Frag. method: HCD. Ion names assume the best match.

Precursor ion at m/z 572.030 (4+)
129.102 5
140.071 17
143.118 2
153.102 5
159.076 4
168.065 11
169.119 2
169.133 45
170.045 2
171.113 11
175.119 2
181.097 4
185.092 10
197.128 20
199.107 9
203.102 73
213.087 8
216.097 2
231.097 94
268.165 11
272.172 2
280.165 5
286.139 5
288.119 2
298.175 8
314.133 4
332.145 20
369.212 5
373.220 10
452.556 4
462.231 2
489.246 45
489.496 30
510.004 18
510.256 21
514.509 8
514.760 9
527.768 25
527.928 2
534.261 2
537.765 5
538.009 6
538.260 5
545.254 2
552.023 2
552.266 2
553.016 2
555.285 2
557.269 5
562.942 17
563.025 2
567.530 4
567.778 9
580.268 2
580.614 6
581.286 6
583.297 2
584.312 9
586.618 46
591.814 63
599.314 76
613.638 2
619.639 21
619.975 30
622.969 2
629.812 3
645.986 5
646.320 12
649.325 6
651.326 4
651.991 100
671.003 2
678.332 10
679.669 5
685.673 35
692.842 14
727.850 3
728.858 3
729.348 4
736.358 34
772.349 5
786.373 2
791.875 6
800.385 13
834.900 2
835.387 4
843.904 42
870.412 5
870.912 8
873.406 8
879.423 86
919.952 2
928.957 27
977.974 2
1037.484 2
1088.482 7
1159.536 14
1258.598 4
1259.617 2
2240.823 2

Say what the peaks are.
y1	175.119
y2	272.172
y3	373.220
y9++	527.768
y10++	591.814
y11++	649.325
y12++	692.842
y12+++	462.231
y13++	736.358
y14++	800.385
y16++	879.423
y16+++	586.618
y17++	928.957
y17+++	619.639
y18+++	651.991
y18++++	489.246
y19+++	685.673
y19++++	514.509
b2	231.097
b3	332.145
b16++	843.904
y10-NH3++	583.297
y13-NH3++	727.850
y14-NH3++	791.875
y16-H2O++	870.412
y16-NH3++	870.912
y17-H2O++	919.952
b2-H2O	213.087
b3-H2O	314.133
b5-H2O	510.256
b6-H2O	581.286
b16-H2O++	834.900
b16-NH3++	835.387
a2	203.102
precursor-H2O++++	567.530
precursor-NH3++++	567.778
internal VA-CO	143.118
internal AS	159.076
internal PV-CO	169.133
internal VA	171.113
internal TP-H2O	181.097
internal PS	185.092
internal PV	197.128
internal TP	199.107
internal SQ	216.097
internal PVA	268.165
internal TPV-H2O	280.165
internal TPV	298.175
internal TPVA	369.212
y18++++ isotope	489.496
y19++++ isotope	514.760
y17+++ isotope	619.975

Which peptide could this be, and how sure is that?
TETPVASQSSDKPSRDPETPR, 99%